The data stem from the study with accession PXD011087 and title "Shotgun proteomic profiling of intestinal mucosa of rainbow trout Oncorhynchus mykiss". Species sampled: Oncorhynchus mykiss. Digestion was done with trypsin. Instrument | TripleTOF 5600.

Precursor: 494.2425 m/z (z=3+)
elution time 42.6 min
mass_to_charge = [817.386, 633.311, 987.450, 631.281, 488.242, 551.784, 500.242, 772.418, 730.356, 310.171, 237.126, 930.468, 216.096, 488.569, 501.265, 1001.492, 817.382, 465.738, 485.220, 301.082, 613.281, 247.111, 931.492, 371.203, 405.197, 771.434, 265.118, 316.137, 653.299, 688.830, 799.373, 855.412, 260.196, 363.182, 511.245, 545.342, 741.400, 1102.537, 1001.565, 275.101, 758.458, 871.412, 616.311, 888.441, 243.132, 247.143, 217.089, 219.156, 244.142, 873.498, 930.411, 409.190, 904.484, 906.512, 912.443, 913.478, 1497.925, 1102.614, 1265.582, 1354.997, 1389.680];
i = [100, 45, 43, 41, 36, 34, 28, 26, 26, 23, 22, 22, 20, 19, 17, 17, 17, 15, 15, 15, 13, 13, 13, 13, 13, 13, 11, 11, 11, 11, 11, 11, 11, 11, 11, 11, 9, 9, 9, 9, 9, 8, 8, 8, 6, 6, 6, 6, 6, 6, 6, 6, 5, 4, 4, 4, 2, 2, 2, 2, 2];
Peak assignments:
| m/z | ion |
|---|---|
| 216.096 | b2 |
| 265.118 | TY internal |
| 363.182 | y3 |
| 409.190 | y7(2+) |
| 465.738 | y8(2+) |
| 488.242 | parent-H2O(3+) |
| 488.569 | parent-NH3(3+) |
| 500.242 | y4 |
| 501.265 | y9(2+) |
| 551.784 | y10(2+) |
| 613.281 | y5-H2O |
| 631.281 | y5 |
| 633.311 | y11(2+) |
| 730.356 | y6 |
| 799.373 | y7-H2O |
| 817.386 | y7 |
| 912.443 | y8-H2O |
| 930.468 | y8 |
| 1001.492 | y9 |
| 1102.537 | y10 |
Hits:
* NTYTALSVMHSEK | 99%
Modified residues: none
Elemental formula: C63H101N17O22S
Monoisotopic mass: 1479.7028 Da
Error: +2.0 ppm
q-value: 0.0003